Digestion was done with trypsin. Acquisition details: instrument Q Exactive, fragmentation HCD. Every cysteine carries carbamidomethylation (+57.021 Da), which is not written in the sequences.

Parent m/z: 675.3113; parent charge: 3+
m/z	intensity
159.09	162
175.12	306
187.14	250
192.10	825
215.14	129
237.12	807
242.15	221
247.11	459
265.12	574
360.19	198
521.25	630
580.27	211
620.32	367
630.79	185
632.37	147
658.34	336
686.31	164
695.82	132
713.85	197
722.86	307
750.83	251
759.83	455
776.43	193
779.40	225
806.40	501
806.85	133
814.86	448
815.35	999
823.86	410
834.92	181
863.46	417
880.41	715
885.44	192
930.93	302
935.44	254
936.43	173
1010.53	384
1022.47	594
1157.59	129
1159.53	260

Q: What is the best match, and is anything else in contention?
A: YTIQEETHSEWVSCVR
Conf.: very strong
Alternatives: -

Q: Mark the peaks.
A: 159.09 W immonium, 175.12 y1, 187.14 internal-TI-28, 215.14 internal-TI, 237.12 a2, 242.15 internal-IQ, 247.11 b2-18, 265.12 b2, 360.19 b3-18, 521.25 y4, 580.27 y9^2+, 620.32 y5, 630.79 y10^2+, 686.31 y11-18^2+, 750.83 y12-18^2+, 759.83 y12^2+, 806.40 y6, 814.86 y13-18^2+, 815.35 y13-17^2+, 823.86 y13^2+, 880.41 y14^2+, 930.93 y15^2+, 935.44 y7, 1022.47 y8, 1159.53 y9

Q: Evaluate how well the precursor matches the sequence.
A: Using the theoretical m/z of 675.3108, one obtains an error of +0.8 ppm.

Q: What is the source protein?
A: Small ribosomal subunit protein RACK1 (NEMVEDRAFT_v1g167953, A7S9A5), residues 140 to 155.

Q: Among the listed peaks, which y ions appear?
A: y1, y4, y5, y6, y7, y8, y9, y10, y12, y13, y14 and y15.

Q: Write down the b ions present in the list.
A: b2.